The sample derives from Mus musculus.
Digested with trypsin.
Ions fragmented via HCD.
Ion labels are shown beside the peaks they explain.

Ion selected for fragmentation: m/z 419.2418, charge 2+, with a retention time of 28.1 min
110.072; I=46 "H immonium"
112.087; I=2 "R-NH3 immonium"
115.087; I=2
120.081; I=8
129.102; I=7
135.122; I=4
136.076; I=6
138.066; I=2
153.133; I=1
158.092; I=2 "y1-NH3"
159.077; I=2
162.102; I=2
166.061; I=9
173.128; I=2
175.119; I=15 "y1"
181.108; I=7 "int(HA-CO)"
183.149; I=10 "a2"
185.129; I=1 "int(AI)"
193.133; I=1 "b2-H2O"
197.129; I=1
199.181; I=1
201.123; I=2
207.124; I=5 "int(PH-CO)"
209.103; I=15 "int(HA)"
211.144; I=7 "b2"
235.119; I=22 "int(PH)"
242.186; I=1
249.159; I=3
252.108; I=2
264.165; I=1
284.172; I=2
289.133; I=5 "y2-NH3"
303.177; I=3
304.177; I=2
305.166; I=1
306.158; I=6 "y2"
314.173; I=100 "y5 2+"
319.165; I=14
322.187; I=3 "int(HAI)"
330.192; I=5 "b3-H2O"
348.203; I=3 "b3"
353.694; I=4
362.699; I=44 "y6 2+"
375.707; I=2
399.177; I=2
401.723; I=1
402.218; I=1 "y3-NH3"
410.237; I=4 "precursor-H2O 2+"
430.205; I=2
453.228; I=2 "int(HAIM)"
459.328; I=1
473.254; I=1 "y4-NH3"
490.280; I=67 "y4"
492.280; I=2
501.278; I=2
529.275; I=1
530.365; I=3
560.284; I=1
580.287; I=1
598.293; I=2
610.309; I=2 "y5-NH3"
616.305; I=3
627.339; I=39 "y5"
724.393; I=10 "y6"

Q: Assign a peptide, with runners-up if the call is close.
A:
- LPHAIMR 98%